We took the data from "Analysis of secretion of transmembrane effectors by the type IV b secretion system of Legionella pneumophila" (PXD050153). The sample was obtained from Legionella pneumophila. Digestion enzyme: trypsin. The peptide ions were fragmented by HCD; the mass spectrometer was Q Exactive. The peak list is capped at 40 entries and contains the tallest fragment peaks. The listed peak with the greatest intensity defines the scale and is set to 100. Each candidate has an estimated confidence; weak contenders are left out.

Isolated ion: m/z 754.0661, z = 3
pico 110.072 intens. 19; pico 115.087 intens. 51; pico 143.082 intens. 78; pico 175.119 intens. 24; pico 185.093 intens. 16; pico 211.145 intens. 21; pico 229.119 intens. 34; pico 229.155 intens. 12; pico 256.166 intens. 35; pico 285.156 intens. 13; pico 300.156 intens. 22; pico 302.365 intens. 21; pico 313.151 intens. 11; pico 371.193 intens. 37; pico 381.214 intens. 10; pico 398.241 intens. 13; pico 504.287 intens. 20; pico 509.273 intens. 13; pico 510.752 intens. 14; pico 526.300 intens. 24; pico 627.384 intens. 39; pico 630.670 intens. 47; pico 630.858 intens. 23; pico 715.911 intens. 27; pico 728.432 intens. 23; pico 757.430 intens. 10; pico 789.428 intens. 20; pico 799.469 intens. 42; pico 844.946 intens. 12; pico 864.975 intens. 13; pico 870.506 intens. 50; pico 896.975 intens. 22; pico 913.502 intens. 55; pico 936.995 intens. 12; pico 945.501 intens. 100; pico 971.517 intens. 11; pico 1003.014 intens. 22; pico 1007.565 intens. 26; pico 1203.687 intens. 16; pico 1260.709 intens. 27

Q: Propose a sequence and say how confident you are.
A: AALDPSQM[+15.9949]GLGPVHAATPILER
Match confidence: 0.99

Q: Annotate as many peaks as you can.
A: {"110.072": "imm(H)", "115.087": "a2", "143.082": "b2", "175.119": "y1", "185.093": "internal PS", "211.145": "internal PI", "229.119": "internal LD", "256.166": "b3", "300.156": "internal ALD", "313.151": "internal PSQ", "371.193": "b4", "504.287": "y9++", "627.384": "y5", "630.858": "y12++", "715.911": "y14++", "728.432": "y6", "757.430": "y15-CH4SO++", "789.428": "y15++", "799.469": "y7", "844.946": "y16-NH3++", "864.975": "y17-CH4SO++", "870.506": "y8", "896.975": "y17++", "913.502": "y18-CH4SO++", "936.995": "y18-NH3++", "945.501": "y18++", "1003.014": "y19++", "1007.565": "y9", "1203.687": "y11", "1260.709": "y12"}

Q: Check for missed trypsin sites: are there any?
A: Zero.

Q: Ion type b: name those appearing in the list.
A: b2, b3 and b4.

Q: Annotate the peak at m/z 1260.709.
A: The peak at m/z 1260.709 comes from y12, that is, the last 12 residues (GPVHAATPILER), charge 1+.

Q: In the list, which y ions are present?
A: y1, y5, y6, y7, y8, y9, y11, y12, y14, y15, y17, y18 and y19.